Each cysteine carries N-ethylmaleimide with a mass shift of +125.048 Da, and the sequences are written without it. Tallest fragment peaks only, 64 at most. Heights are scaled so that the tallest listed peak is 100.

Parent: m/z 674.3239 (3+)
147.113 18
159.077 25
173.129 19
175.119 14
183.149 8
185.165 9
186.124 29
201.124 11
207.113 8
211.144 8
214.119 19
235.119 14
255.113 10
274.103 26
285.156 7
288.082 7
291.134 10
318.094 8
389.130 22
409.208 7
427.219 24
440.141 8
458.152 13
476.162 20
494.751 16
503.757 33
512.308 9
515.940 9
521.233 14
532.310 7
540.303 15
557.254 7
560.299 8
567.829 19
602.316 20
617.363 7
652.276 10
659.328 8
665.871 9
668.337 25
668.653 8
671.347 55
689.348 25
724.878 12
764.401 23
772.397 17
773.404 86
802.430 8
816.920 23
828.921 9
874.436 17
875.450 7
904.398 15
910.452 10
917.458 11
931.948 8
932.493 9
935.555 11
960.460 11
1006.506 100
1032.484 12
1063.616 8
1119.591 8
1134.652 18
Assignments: 159.077 [b2] | 173.129 [LS-CO internal] | 175.119 [y1] | 183.149 [PL-CO internal] | 201.124 [LS internal] | 211.144 [PL internal] | 235.119 [PH internal] | 274.103 [b3] | 288.082 [GDD internal] | 318.094 [DDS internal] | 389.130 [b4] | 427.219 [PLSE internal] | 458.152 [b5-H2O] | 476.162 [b5] | 494.751 [y9-H2O^2] | 503.757 [y9^2] | 540.303 [PLSEI internal] | 560.299 [y10^2] | 659.328 [y12-H2O^2] | 668.337 [y12^2] | 668.653 [precursor-NH3^3] | 671.347 [y6] | 724.878 [y13^2] | 764.401 [y14-H2O^2] | 772.397 [y7] | 773.404 [y14^2] | 816.920 [y15^2] | 874.436 [y16^2] | 931.948 [y17^2] | 960.460 [y18^2] | 1006.506 [y9] | 1119.591 [y10]
Top candidate: TGDDSPLSEIPHTPTSNPR
P(correct): 0.99
PTMs: none
Precursor mass error: +0.1 ppm
Backbone bonds with an ion: 12 of 18
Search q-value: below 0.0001

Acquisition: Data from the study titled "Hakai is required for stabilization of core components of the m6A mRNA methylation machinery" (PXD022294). Sample source (organism): Drosophila melanogaster. Experimental condition: strain: S2R+; material: cells; genotype: control knockdown (lacZ dsRNA). Proteolysis was carried out with trypsin. Fragment spectra were generated by HCD and measured on Q Exactive Plus.